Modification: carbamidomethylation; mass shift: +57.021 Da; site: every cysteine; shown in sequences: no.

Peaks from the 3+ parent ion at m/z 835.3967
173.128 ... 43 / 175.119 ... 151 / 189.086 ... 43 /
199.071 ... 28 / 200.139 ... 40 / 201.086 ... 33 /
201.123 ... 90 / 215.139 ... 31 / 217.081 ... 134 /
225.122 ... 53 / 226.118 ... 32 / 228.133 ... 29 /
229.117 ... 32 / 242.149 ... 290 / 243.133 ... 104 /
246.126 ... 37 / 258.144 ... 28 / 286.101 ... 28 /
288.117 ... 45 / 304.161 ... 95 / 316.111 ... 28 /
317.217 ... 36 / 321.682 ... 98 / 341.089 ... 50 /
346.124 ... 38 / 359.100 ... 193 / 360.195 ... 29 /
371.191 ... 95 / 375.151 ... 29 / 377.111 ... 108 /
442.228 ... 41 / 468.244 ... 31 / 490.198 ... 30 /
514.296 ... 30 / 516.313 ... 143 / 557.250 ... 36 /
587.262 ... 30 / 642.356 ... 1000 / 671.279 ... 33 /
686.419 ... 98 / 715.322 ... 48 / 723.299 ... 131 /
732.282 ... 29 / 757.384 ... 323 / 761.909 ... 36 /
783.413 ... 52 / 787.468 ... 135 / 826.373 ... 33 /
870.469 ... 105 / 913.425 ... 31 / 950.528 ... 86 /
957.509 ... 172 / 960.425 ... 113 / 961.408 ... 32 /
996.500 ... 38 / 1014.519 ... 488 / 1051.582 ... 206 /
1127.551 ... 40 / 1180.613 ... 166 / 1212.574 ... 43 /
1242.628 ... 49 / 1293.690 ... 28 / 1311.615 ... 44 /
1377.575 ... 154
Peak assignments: 175.119 is y1+ +R | 304.161 is y2+ +E | 642.356 is y5+ +PQL | 321.682 is y5++ | 757.384 is y6+ +D | 870.469 is y7+ +L | 957.509 is y8+ +S | 1014.519 is y9+ +G | 1242.628 is y11+ +DL | 242.149 is b2+ +LQ | 371.191 is b3+ +E | 442.228 is b4+ +A | 557.250 is b5+ +D | 715.322 is b7+ +SA | 1377.575 is b15+ | 996.500 is y9-H2O+ | 225.122 is b2-NH3+ | 173.128 is int SL-CO | 189.086 is int ST | 201.086 is int EA | 201.123 is int SL | 215.139 is int LE-CO | 226.118 is int PQ | 229.117 is int DL | 243.133 is int LE | 258.144 is int LGS | 288.117 is int TAD | 316.111 is int EAD | 375.151 is int STAD | 468.244 is int PQLE
Best match: LQEADSAGGSSSTADLGSLDPQLER, 0.99
Chemical formula: C101H166N30O44 | Calculated mass: 2503.1674 Da | Intensity explained: 62% | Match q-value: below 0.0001 | Protein: dynamin GTPase (TRIADDRAFT_53484, B3RPC4) | Neutral mass: 2503.168 Da

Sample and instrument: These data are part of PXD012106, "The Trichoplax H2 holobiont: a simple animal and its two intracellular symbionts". The sample was prepared from Trichoplax sp. H2. Conditions of this sample: material: whole animals. The sample was digested using trypsin. The mass spectrometer used was Q Exactive, with HCD as the fragmentation method.